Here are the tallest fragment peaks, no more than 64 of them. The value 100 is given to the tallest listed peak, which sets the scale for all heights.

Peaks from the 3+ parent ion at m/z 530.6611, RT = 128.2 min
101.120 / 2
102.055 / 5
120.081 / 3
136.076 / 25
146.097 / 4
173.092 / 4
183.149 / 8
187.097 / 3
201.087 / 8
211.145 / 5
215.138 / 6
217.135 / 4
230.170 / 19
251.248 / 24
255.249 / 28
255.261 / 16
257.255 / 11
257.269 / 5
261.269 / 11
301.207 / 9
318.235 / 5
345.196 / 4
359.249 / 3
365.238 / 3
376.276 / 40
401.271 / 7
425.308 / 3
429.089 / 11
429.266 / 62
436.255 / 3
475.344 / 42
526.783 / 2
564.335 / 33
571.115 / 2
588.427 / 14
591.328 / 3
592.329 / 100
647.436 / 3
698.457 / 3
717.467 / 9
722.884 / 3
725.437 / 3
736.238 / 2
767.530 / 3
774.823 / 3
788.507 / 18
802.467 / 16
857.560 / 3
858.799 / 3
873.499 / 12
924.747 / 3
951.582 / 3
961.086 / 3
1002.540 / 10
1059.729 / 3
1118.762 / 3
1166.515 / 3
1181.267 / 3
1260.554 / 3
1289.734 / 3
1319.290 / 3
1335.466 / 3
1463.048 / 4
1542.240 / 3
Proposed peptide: (tmt)-AQYPIAELVK(tmt)
Probability: 99%
Modifications: a TMT 6/10/11-plex tag on the N-terminus and a TMT 6/10/11-plex tag on K10 | Monoisotopic mass: 1588.9594 Da | Matched intensity: 67% | Backbone bonds with an ion: 8 of 9 | Protein match: NAD(P) transhydrogenase, mitochondrial (A0A3Q2D1J0) | Residues: 941-950
Explained peaks:
101.120 / 2 "n/a"
102.055 / 5 "E immonium"
120.081 / 3 "n/a"
136.076 / 25 "Y immonium"
146.097 / 4 "n/a"
173.092 / 4 "internal AE-CO"
183.149 / 8 "internal PI-CO"
187.097 / 3 "n/a"
201.087 / 8 "internal AE"
211.145 / 5 "internal PI"
215.138 / 6 "n/a"
217.135 / 4 "n/a"
230.170 / 19 "intact tag"
251.248 / 24 "n/a"
255.249 / 28 "n/a"
255.261 / 16 "n/a"
257.255 / 11 "n/a"
257.269 / 5 "n/a"
261.269 / 11 "n/a"
301.207 / 9 "b1"
318.235 / 5 "n/a"
345.196 / 4 "n/a"
359.249 / 3 "y1-NH3"
365.238 / 3 "n/a"
376.276 / 40 "y1"
401.271 / 7 "a2"
425.308 / 3 "n/a"
429.089 / 11 "n/a"
429.266 / 62 "b2"
436.255 / 3 "n/a"
475.344 / 42 "y2"
526.783 / 2 "n/a"
564.335 / 33 "a3"
571.115 / 2 "n/a"
588.427 / 14 "y3"
591.328 / 3 "n/a"
592.329 / 100 "b3"
647.436 / 3 "n/a"
698.457 / 3 "n/a"
717.467 / 9 "y4"
722.884 / 3 "n/a"
725.437 / 3 "n/a"
736.238 / 2 "n/a"
767.530 / 3 "n/a"
774.823 / 3 "n/a"
788.507 / 18 "y5"
802.467 / 16 "b5"
857.560 / 3 "n/a"
858.799 / 3 "n/a"
873.499 / 12 "b6"
924.747 / 3 "n/a"
951.582 / 3 "n/a"
961.086 / 3 "n/a"
1002.540 / 10 "b7"
1059.729 / 3 "n/a"
1118.762 / 3 "n/a"
1166.515 / 3 "n/a"
1181.267 / 3 "n/a"
1260.554 / 3 "n/a"
1289.734 / 3 "n/a"
1319.290 / 3 "n/a"
1335.466 / 3 "n/a"
1463.048 / 4 "n/a"
1542.240 / 3 "n/a"

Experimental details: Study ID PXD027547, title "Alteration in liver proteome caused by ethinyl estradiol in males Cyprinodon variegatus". The sample analysed here came from Cyprinodon variegatus. Experimental condition: run type: fraction series; material: liver; sex: male; TMT mix: 5 ethinyl estradiol 100 ng/L pools and 5 solvent control (DMSO) pools; time: 7 days exposure. Digest: trypsin. Measurements were performed with LTQ Orbitrap Elite as the instrument.